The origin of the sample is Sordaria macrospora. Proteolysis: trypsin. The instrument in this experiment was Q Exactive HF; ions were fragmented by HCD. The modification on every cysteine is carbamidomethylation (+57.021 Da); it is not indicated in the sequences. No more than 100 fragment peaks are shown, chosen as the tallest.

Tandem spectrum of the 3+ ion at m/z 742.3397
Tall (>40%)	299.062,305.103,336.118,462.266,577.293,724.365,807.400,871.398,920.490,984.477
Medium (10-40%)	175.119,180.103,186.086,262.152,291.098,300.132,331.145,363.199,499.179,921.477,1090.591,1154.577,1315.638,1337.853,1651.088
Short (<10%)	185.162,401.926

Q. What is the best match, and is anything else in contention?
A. DGYYINGQCGIIM(+15.99)FDVTSR (99%)

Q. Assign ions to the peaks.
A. y1 at 175.12 | y2 at 262.15 | y3 at 363.20 | y4 at 462.27 | y5 at 577.29 | y6 at 724.37 | y7 at 871.40 | y8 at 984.48 | y10 at 1154.58 | b3 at 336.12 | b4 at 499.18 | y7-CH4SO at 807.40 | y10-CH4SO at 1090.59 | int GQ at 186.09 | int NGQ at 300.13 | int CGI at 331.15

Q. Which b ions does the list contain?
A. b3 and b4.